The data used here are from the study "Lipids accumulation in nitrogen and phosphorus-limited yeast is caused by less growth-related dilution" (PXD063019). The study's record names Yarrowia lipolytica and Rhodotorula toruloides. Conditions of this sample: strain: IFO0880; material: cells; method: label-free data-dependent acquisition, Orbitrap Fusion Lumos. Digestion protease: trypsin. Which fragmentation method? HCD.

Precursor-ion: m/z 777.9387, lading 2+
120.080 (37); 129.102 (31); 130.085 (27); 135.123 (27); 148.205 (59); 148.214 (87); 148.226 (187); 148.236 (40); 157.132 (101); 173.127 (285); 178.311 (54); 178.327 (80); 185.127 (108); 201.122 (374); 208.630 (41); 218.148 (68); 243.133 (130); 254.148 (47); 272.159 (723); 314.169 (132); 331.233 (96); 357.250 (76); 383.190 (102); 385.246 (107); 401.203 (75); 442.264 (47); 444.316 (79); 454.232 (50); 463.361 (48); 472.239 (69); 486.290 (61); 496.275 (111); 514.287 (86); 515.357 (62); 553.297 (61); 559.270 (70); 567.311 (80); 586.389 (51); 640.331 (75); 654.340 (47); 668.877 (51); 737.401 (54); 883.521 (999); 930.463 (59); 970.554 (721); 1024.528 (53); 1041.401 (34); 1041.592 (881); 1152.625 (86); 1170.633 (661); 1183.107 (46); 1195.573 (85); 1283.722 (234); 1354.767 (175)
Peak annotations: 218.148 = y2 +AK, 331.233 = y3 +L, 444.316 = y4 +L, 515.357 = y5 +A, 586.389 = y6 +A, 883.521 = y9 +PEA, 442.264 = y9++, 970.554 = y10 +S, 1041.592 = y11 +A, 1170.633 = y12 +E, 1283.722 = y13 +L, 1354.767 = y14 +A, 201.122 = b2 +SI, 272.159 = b3 +A, 385.246 = b4 +L, 514.287 = b5 +E, 129.102 = y1-H2O, 130.085 = y1-NH3, 1152.625 = y12-H2O, 668.877 = y14-H2O++, 254.148 = b3-H2O, 496.275 = b5-H2O, 567.311 = b6-H2O, 654.340 = b7-H2O, 173.127 = a2, 357.250 = a4, 486.290 = a5, 157.132 = internal-IA-CO, 185.127 = internal-IA, 243.133 = internal-LE, 314.169 = internal-ALE, 401.203 = internal-LEAS, 553.297 = internal-PEAAAL
What it could be:
1) SIALEASPEAAALLAK, 65%
2) SIALEASPEAAALIAK, 35%
Mass alone cannot separate the I and L versions.
Measured neutral mass: 1553.863 Da